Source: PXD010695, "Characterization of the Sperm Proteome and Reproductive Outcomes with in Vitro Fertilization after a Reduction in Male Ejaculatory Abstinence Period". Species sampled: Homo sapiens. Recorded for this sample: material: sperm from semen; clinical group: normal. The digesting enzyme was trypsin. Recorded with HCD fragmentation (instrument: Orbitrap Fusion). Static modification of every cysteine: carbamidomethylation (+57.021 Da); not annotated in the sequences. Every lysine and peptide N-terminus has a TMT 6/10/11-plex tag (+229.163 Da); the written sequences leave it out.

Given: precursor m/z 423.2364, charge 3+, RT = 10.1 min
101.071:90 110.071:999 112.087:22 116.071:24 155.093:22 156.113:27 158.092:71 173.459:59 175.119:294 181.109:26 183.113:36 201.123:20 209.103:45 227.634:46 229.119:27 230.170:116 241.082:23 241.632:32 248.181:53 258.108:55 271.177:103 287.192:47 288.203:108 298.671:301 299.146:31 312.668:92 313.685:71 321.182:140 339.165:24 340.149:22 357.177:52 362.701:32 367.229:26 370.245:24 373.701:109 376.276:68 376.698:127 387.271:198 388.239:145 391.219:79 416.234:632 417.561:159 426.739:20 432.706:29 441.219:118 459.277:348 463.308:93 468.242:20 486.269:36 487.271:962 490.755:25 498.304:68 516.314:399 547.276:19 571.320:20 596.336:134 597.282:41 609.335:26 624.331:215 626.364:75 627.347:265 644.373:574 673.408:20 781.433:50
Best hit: GEAHQEVLR (confidence 0.99)
Formula: C51[13C]4H91N16[15N]O17
Calculated monoisotopic mass: 1266.6883 Da
Mass error: -0.8 ppm
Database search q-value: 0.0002
Observed mass: 1266.687 Da
Residues the ladder does not order: none
Peak labels:
ion	m/z
imm(Q)	101.07
imm(H)	110.07
imm(R-NH3)	112.09
y1-NH3	158.09
y1	175.12
int AH-CO	181.11
int EV-CO	201.12
int AH	209.10
int EV	229.12
tag ion	230.17
int QE	258.11
y2-NH3	271.18
b1	287.19
y2	288.20
b4^2+	312.67
y5-H2O^2+	313.69
int QEV-H2O	339.17
int QEV	357.18
y3-NH3	370.25
b5^2+	376.70
y3	387.27
a2	388.24
y6^2+	391.22
b2	416.23
precursor-NH3^3+	417.56
y7^2+	426.74
b6-NH3^2+	432.71
b6^2+	441.22
a3	459.28
b3	487.27
b7^2+	490.76
y4-H2O	498.30
y4	516.31
a4	596.34
b4	624.33
y5-H2O	626.36
y5-NH3	627.35
y5	644.37
y6	781.43